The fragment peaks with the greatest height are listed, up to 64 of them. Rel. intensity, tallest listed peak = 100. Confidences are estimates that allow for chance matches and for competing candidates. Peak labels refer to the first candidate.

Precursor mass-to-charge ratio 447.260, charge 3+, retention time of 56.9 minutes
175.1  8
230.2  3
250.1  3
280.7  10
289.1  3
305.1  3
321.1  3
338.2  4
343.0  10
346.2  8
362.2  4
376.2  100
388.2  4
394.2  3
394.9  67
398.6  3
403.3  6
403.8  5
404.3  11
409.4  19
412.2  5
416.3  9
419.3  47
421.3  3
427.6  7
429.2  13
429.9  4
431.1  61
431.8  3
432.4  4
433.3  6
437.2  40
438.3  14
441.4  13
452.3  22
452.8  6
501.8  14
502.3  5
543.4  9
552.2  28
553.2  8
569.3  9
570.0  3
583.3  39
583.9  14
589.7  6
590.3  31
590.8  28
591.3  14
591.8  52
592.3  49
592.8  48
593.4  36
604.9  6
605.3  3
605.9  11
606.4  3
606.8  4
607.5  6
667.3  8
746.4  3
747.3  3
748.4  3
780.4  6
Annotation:
  175.1 y1
  338.2 y2
  437.2 y3
  552.2 y4
  667.3 y5
  780.4 y6
  404.3 b1
  280.7 b2 2+
  394.9 b4 2+
  452.3 b5 2+
  501.8 b6 2+
  583.3 b7 2+
  419.3 y3-H2O
  543.4 b2-NH3
  376.2 a1
  441.4 p-H2O 3+
  438.3 y3 isotope
  553.2 y4 isotope
Call: (+304.21)-VRLDDVYR
Probability: 99%
Mods: a TMTpro tag on the N-terminus
Calculated monoisotopic mass: 1338.7580 Da
Explained intensity: 45%
Cleavages seen: 7 of 7
Neutral mass: 1338.758 Da

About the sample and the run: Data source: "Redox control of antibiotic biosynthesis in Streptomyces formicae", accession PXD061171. The sample analysed here came from Streptomyces formicae. Recorded for this sample: material: whole-cell biomass; medium: SFM agar; time: 5 days growth. Proteolytic enzyme: trypsin. Precursors were fragmented using CID; instrument: Orbitrap Eclipse. Fragment tolerance: 0.5 m/z.